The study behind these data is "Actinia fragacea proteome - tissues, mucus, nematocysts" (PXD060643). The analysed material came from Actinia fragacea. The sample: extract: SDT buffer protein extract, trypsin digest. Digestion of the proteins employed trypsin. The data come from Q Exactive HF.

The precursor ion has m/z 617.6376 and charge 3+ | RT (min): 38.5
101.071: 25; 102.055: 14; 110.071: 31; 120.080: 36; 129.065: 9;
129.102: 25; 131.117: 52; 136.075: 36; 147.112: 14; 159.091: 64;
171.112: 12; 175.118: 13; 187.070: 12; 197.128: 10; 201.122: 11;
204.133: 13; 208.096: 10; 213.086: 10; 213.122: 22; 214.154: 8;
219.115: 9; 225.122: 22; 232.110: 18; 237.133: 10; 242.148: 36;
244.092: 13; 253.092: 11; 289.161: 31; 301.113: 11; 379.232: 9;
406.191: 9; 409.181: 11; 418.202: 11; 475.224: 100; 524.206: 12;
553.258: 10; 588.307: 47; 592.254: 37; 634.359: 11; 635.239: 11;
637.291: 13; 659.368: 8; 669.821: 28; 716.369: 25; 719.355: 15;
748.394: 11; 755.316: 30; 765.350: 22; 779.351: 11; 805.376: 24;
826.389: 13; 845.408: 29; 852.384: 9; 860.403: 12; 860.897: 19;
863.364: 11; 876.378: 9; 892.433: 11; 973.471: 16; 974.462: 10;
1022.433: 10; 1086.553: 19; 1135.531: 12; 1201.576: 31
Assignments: {"immonium Q": 101.07, "immonium E": 102.06, "immonium H": 110.07, "int(LG)": 171.11, "y1": 175.12, "int(GE)": 187.07, "a2": 214.15, "b2-NH3": 225.12, "int(VH)": 237.13, "b2": 242.15, "int(GEG)": 244.09, "int(HD)": 253.09, "y3": 289.16, "int(QGD)": 301.11, "int(GDVH)": 409.18, "y4": 418.20, "y5": 475.22, "y6": 588.31, "y12++": 669.82, "y7": 716.37, "y13++": 719.36, "b7": 765.35, "y15++": 805.38, "y8": 845.41, "y16-H2O++": 860.40, "y16-NH3++": 860.90, "y9": 973.47, "y10": 1086.55, "b10": 1135.53, "y11": 1201.58}
What it could be: {"LQGDVHDLQEQLGEGGR": "99%"}
PTMs: none
Theoretical neutral mass: 1849.8919 Da
Cleavages seen: 13 of 16
Observed mass: 1849.891 Da
Termini: one end was not made by the enzyme
Residues whose order the peaks leave open: L1-Q2, G3-D4